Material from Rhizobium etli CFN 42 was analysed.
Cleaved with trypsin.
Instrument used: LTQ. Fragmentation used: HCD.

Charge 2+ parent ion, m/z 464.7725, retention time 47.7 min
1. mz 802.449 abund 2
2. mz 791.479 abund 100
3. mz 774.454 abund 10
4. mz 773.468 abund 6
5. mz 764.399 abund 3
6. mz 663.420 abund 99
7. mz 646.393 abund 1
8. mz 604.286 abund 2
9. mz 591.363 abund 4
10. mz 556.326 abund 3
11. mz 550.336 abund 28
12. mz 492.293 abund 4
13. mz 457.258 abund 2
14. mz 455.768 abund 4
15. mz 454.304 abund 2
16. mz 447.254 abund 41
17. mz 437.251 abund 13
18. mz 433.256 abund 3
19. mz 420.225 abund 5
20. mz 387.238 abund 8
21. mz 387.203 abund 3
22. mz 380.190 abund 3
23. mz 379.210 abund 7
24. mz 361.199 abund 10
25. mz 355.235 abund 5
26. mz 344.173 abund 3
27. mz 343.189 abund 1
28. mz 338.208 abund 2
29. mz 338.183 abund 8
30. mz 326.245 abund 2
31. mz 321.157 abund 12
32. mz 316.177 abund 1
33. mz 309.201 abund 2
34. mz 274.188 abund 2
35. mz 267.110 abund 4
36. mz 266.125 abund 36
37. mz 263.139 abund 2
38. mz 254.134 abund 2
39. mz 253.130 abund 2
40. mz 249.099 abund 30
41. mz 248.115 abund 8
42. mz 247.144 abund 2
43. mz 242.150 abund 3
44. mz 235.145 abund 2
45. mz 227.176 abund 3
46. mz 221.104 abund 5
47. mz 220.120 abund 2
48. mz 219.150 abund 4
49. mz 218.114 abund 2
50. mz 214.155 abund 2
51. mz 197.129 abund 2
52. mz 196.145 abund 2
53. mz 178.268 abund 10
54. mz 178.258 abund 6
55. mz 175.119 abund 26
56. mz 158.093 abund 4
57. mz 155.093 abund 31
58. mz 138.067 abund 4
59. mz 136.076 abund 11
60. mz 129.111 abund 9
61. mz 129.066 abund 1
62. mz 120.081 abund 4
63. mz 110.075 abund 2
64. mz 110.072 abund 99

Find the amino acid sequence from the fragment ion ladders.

Precursor m/z = 464.7725, charge = 2+, neutral mass = 927.530 Da.

y ions read from the C-terminal end; the starting point is water plus a proton (19.018):
y1 175.119: +156.101 = R
y2 338.183: +163.064 = Y
y3 437.251: +99.068 = V
y4 550.336: +113.085 = L/I
y5 663.420: +113.084 = L/I
y6 791.479: +128.059 = Q
How far from the last y ion to MH+? 137.06 = H

b series | from N-terminus | start H+ (1.007):
b2 266.125: +265.118 = a gap, perhaps H + Q
b3 379.210: +113.085 = L/I
b4 492.293: +113.083 = L/I
b5 591.363: +99.070 = V
Last b ion to whole peptide (MH+, less water): 319.16 = a gap, perhaps R + Y

Peptide matched to the spectrum: HQLIVYR, computed mass 927.529 Da. The mass differences alone cannot distinguish L from I.

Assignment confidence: firm, 99%
Labelled peaks:
110.072  Imm-H
136.076  Imm-Y
158.093  y1-NH3
175.119  y1
214.155  int. QL-CO
227.176  int. LI
235.145  int. VY-CO
242.150  int. QL
248.115  b2-H2O
249.099  b2-NH3
263.139  int. VY
266.125  b2
321.157  y2-NH3
326.245  int. LIV
338.183  y2
355.235  int. QLI
361.199  b3-H2O
379.210  b3
420.225  y3-NH3
437.251  y3
454.304  int. QLIV
455.768  precursor-H2O(2+)
492.293  b4
550.336  y4
591.363  b5
646.393  y5-NH3
663.420  y5
774.454  y6-NH3
791.479  y6